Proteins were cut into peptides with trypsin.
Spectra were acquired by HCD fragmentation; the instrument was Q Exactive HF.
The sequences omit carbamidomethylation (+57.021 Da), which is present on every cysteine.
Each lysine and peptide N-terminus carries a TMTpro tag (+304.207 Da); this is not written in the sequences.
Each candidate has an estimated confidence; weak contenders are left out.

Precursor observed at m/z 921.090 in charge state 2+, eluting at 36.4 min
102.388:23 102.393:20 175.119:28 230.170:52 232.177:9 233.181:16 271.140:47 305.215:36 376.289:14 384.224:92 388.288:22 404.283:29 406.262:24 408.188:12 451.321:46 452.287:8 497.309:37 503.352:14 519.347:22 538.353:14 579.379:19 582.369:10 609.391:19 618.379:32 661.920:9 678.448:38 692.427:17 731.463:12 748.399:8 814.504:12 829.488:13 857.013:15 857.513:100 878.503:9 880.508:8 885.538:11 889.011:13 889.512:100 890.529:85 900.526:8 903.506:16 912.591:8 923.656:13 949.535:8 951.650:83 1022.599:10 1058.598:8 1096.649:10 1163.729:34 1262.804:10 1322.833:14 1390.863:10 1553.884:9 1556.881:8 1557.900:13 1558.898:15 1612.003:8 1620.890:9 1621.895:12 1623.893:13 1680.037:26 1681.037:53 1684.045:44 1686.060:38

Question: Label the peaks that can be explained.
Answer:
intact tag: 305.22
b1: 406.26
y1: 451.32
b2: 519.35
y2: 579.38
b5++: 582.37
y6++: 661.92
y3: 678.45
y5: 890.53
a3: 923.66
b3: 951.65
b5: 1163.73
b6: 1262.80
y6: 1322.83
b7: 1390.86

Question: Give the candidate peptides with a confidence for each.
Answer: TIKPDVQK - 0.98

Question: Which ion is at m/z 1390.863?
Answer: Assignment for m/z 1390.863: b7, i.e. the first 7 residues (TIKPDVQ), charge 1+.

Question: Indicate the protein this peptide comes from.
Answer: Peroxiredoxin-1 (PRDX1, Q06830), residues 183 to 190.

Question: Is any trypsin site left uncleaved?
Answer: Zero.

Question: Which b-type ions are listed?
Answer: b1, b2, b3, b5, b6 and b7.